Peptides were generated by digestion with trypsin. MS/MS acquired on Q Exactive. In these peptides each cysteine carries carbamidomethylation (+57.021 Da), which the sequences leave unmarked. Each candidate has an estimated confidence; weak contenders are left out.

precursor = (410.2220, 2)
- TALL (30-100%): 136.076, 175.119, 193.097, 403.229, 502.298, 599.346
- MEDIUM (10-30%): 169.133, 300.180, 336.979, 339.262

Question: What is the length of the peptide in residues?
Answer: Residue count: 7.

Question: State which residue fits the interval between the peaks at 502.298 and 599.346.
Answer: The separation is 97.048, consistent with proline (P) at residue mass 97.053.

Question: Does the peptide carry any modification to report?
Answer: None to report.

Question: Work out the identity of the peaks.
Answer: 175.119 y1, 403.229 y3, 502.298 y4, 599.346 y5, 300.180 y5^2+, 193.097 a2, 136.076 immonium Y

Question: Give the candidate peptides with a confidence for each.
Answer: GYPVIDR
Estimated probability: 0.99

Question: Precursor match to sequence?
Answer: +1.0 ppm, based on a calculated m/z of 410.2216.

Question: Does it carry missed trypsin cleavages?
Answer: No missed sites.

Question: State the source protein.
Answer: PQQ-binding-like beta-propeller repeat protein (PV946_07980, A0AAP4DIN9), residues 261 to 267.